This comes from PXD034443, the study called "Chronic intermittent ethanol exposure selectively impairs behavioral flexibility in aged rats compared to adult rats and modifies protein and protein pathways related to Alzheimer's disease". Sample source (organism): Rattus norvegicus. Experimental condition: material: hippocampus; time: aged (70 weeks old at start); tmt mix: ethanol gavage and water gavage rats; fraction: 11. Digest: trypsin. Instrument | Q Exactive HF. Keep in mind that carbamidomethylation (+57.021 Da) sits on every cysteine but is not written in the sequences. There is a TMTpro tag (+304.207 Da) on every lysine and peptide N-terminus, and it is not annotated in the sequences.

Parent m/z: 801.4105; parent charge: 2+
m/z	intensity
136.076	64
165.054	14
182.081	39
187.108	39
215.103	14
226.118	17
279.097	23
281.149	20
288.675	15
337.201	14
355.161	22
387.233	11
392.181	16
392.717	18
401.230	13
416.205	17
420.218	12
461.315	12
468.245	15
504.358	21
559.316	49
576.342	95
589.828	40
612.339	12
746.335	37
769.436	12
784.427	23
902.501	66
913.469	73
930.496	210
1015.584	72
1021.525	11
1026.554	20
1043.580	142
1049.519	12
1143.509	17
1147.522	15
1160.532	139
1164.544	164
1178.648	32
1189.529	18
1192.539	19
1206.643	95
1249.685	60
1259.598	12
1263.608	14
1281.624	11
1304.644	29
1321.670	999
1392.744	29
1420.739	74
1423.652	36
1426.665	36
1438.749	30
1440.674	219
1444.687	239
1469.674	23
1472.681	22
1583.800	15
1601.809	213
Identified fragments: 182.081 (y1), 281.149 (y2), 461.315 (b1), 576.342 (b2), 930.496 (b5), 1043.580 (b6), 1206.643 (b7), 1321.670 (b8), 1420.739 (b9), 559.316 (b2-NH3), 784.427 (b4-NH3), 913.469 (b5-NH3), 1026.554 (b6-NH3), 1304.644 (b8-NH3), 902.501 (a5), 1015.584 (a6), 1178.648 (a7), 1392.744 (a9), 1601.809 (p), 187.108 (DV-CO internal), 215.103 (DV internal), 226.118 (PQ internal), 279.097 (YD internal), 355.161 (PQE internal), 392.181 (LYD internal), 468.245 (PQEL internal), 746.335 (PQELYD internal), 136.076 (immonium Y)
Interpretation: RDPQELYDVY
Confidence: confident, 99%
Mods: only the fixed ones
Calculated monoisotopic mass: 1600.8058 Da
Error: +0.4 ppm
Share of listed intensity explained: 66%
Bonds covered: 7 of 9
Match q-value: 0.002
From protein: Neurocan core protein (Ncan, P55067)
Taxon: Rattus norvegicus
Specificity: one end was not made by the enzyme
Order not fixed by the main ion series: P3-E5